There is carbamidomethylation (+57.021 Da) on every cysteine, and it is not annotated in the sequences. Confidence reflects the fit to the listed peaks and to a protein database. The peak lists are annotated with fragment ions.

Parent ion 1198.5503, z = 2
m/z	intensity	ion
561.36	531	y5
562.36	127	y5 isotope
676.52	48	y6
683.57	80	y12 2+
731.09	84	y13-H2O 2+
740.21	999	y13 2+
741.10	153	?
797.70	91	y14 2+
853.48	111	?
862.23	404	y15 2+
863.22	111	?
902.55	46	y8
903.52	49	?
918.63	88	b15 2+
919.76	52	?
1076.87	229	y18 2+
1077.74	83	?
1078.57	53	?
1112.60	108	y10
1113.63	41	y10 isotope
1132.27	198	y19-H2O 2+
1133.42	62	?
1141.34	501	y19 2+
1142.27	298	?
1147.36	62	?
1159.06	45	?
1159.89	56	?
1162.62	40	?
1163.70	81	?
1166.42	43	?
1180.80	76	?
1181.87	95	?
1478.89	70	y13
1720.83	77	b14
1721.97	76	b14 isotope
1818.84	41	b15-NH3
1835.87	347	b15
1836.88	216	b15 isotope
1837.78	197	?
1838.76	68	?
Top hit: DEWQDEDLPRPLPEDTGVER
Match confidence: 0.99
Formula: C102H154N28O39
Precursor error: -2.8 ppm
Share of listed intensity explained: 72%
Bonds covered: 10 of 19
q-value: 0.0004
Protein: Caytaxin (Atcay, Q8BHE3)
Precursor neutral mass: 2395.086 Da

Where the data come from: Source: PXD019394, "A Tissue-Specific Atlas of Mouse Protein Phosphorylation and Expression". Source species: Mus musculus. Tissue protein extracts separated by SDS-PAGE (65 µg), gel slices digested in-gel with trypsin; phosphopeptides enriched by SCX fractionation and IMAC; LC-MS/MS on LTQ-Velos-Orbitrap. The sample: run type: fraction series; material: brain; extract: whole proteome, in-gel tryptic digest; fraction: 8. Proteins were digested with trypsin. Fragmentation by CID. Low-resolution MS/MS; allow 0.5 m/z on fragment masses.